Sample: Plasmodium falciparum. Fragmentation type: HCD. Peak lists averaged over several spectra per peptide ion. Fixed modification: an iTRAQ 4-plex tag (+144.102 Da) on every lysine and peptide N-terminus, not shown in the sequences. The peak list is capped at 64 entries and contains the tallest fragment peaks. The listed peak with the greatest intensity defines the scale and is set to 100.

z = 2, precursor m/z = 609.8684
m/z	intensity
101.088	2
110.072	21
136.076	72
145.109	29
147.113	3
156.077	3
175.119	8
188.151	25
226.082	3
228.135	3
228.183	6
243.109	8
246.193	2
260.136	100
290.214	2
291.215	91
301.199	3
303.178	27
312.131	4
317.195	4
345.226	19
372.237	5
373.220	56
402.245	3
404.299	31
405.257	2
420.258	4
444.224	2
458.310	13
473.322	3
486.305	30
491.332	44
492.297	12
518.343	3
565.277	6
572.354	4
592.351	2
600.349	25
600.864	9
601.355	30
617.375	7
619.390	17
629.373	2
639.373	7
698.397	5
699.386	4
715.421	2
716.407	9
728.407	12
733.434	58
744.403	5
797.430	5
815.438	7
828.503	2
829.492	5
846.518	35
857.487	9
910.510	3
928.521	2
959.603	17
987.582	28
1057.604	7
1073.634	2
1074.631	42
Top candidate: DILNQSLK
Assignment confidence: secure
Modifications: only the fixed ones
Theoretical neutral mass: 1217.7223 Da
Explained intensity: 66%
Bonds covered: 7 of 7
Matched peaks:
101.088	2	unknown
110.072	21	unknown
136.076	72	unknown
145.109	29	cleaved tag
147.113	3	unknown
156.077	3	unknown
175.119	8	unknown
188.151	25	unknown
226.082	3	unknown
228.135	3	int. LN
228.183	6	unknown
243.109	8	int. NQ
246.193	2	unknown
260.136	100	b(1)
290.214	2	unknown
291.215	91	y(1)
301.199	3	unknown
303.178	27	unknown
312.131	4	unknown
317.195	4	unknown
345.226	19	a(2)
372.237	5	unknown
373.220	56	b(2)
402.245	3	unknown
404.299	31	y(2)
405.257	2	unknown
420.258	4	unknown
444.224	2	unknown
458.310	13	a(3)
473.322	3	y(3)-H2O
486.305	30	b(3)
491.332	44	y(3)
492.297	12	unknown
518.343	3	unknown
565.277	6	unknown
572.354	4	a(4)
592.351	2	unknown
600.349	25	b(4)
600.864	9	precursor-H2O^2
601.355	30	precursor-NH3^2
617.375	7	unknown
619.390	17	y(4)
629.373	2	unknown
639.373	7	unknown
698.397	5	unknown
699.386	4	unknown
715.421	2	y(5)-H2O
716.407	9	y(5)-NH3
728.407	12	b(5)
733.434	58	y(5)
744.403	5	unknown
797.430	5	b(6)-H2O
815.438	7	b(6)
828.503	2	y(6)-H2O
829.492	5	y(6)-NH3
846.518	35	y(6)
857.487	9	unknown
910.510	3	b(7)-H2O
928.521	2	b(7)
959.603	17	y(7)
987.582	28	unknown
1057.604	7	unknown
1073.634	2	unknown
1074.631	42	unknown